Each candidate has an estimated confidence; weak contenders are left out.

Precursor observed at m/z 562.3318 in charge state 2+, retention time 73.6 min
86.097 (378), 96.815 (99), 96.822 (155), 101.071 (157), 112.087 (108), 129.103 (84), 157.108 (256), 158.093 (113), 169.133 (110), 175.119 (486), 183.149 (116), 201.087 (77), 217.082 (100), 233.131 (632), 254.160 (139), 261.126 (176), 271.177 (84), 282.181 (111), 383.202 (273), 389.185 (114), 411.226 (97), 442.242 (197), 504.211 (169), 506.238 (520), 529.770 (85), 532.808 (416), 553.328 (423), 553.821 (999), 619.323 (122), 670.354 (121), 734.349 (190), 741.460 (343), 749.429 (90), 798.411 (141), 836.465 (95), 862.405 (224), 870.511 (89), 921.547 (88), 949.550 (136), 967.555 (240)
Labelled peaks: [(175.119, "y1 +R"), (741.460, "y7"), (870.511, "y8 +E"), (967.555, "y9 +P"), (254.160, "b2 +RP"), (383.202, "b3 +E"), (749.429, "b7"), (836.465, "b8 +S"), (949.550, "b9 +L"), (157.108, "y1-H2O"), (158.093, "y1-NH3"), (271.177, "y2-NH3"), (921.547, "a9"), (553.328, "precursor-H2O 2+"), (553.821, "precursor-NH3 2+"), (86.097, "immonium L/I"), (112.087, "immonium R-NH3")]
Suggested sequence: RPEPVVASLR (99%)
Modifications: none
Calculated monoisotopic mass: 1122.6509 Da
Matched intensity: 51%
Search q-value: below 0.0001
Neutral mass: 1122.649 Da
Likely interfering peptide: M[Oxidation]LQDIPSM[Oxidation]R (2+, m/z 561.77): b2 261.126, b3 389.185, b4 504.211, y4 506.238, y5 619.323, y6 734.349, y7 862.405

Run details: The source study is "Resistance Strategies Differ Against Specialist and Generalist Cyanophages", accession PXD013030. Conditions of this sample: organism: Synechococcus; treatment: uninfected. The protease here was trypsin. Peptides were fragmented with HCD and the spectra were recorded on Q Exactive.